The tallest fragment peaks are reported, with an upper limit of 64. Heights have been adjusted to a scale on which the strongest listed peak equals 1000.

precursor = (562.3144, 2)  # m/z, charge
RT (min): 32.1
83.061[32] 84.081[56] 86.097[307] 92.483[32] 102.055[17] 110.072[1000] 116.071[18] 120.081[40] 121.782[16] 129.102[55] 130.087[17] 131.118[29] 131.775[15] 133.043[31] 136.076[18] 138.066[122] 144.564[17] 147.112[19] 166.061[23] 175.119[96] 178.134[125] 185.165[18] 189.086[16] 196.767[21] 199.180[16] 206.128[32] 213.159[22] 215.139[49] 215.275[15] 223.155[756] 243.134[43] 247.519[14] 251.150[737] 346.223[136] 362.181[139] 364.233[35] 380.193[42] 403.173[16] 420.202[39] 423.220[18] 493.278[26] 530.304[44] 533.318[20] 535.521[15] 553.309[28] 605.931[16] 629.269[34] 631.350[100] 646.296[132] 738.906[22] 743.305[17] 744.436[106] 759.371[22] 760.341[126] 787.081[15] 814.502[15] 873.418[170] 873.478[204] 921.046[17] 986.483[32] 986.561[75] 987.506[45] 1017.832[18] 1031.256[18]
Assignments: 175.119 [y(1) +R] | 530.304 [y(5)] | 631.350 [y(6) +T] | 744.436 [y(7) +I] | 873.478 [y(8) +E] | 986.561 [y(9) +L] | 251.150 [b(2) +HL] | 380.193 [b(3) +E] | 493.278 [b(4) +I] | 362.181 [b(3)-18] | 223.155 [a(2)] | 553.309 [prec-18^2] | 215.139 [int. IT] | 243.134 [int. LE] | 86.097 [imm. L/I] | 102.055 [imm. E] | 110.072 [imm. H]
Proposed sequence: HLEITGGQIR
Confidence in the match: secure
PTMs: none
Elemental formula: C48H82N16O15
Theoretical neutral mass: 1122.6146 Da
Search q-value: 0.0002
Measured neutral mass: 1122.614 Da

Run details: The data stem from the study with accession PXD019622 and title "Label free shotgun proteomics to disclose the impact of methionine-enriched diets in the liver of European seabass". Species sampled: Dicentrarchus labrax. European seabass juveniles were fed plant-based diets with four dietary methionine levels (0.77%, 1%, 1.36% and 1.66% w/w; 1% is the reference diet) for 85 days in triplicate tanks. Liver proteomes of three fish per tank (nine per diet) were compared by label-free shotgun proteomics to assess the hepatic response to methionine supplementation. Sample details: material: liver; time: 85 days of feeding. The peptides result from digestion with trypsin. Acquired on Q Exactive.